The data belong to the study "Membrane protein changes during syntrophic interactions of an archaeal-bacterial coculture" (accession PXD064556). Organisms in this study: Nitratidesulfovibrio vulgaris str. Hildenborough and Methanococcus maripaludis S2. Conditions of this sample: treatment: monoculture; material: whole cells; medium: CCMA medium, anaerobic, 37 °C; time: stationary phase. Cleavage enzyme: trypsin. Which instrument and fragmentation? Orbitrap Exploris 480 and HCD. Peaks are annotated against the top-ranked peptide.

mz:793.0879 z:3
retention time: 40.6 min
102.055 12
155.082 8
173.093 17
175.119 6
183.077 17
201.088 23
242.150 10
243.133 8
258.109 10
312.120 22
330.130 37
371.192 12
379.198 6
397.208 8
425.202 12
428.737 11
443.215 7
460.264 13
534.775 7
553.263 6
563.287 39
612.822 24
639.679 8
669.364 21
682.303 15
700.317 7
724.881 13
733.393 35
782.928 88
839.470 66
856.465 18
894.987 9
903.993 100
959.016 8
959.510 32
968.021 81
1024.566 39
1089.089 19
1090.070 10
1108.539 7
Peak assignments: a1+ at 102.055 | int. GP at 155.082 | a2+ at 173.093 | y1+ at 175.119 | b2-H2O+ at 183.077 | b2+ at 201.088 | int. LQ at 242.150 | int. EL at 243.133 | int. QE at 258.109 | b3-H2O+ at 312.120 | b3+ at 330.130 | int. ELQ at 371.192 | int. PDAL at 397.208 | b4-H2O+ at 425.202 | y7++ at 428.737 | b4+ at 443.215 | y3+ at 460.264 | y9++ at 534.775 | b5-H2O+ at 553.263 | y10++ at 563.287 | y11++ at 612.822 | y12++ at 669.364 | b6-H2O+ at 682.303 | b6+ at 700.317 | y13-NH3++ at 724.881 | y13++ at 733.393 | y14++ at 782.928 | y15++ at 839.470 | y7+ at 856.465 | y16-H2O++ at 894.987 | y16++ at 903.993 | y17-H2O++ at 959.016 | y17-NH3++ at 959.510 | y17++ at 968.021 | y18++ at 1024.566 | y19++ at 1089.089 | y10-NH3+ at 1108.539
Interpretation: EAELQEIVQLVGPDALPDRER
Conf.: 0.99
Also possible: -
PTMs: none; Formula: C102H169N29O36; Theoretical neutral mass: 2376.2285 Da; Error: +5.6 ppm; Bond coverage: 14 of 20; Protein: A-type ATP synthase subunit A (atpA, Q6LYE7); Precursor neutral mass: 2376.242 Da